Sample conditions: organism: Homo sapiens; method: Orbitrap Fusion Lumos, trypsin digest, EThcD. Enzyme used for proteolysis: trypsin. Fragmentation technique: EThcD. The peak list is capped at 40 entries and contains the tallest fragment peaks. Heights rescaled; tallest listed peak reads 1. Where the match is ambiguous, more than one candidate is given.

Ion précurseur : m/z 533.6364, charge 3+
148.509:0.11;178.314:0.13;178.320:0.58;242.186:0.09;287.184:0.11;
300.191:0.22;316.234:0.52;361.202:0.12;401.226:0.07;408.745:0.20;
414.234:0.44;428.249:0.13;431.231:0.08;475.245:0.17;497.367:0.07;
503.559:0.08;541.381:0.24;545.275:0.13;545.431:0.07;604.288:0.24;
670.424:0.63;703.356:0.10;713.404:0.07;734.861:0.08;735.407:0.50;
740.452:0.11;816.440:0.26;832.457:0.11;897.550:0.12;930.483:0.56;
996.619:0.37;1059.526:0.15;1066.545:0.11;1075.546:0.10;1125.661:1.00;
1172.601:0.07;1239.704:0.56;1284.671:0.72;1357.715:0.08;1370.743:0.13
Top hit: IKGKPENIVENMVK
Posterior probability: 99%
Alternative assignments: n/a
Modified residues: none
Theoretical neutral mass: 1597.8862 Da
Share of listed intensity explained: 71%
Neutral mass: 1597.887 Da
Order taken from the database: I1-K2
Annotated peaks:
| m/z | ion |
|---|---|
| 242.186 | b2 |
| 316.234 | c3 |
| 361.202 | z3 |
| 475.245 | z4 |
| 541.381 | c5 |
| 604.288 | z5 |
| 670.424 | c6 |
| 703.356 | z6 |
| 735.407 | c13++ |
| 816.440 | z7 |
| 832.457 | y7 |
| 897.550 | c8 |
| 930.483 | z8 |
| 996.619 | c9 |
| 1059.526 | z9 |
| 1075.546 | y9 |
| 1125.661 | c10 |
| 1172.601 | y10 |
| 1239.704 | c11 |
| 1284.671 | z11 |
| 1357.715 | y12 |
| 1370.743 | c12 |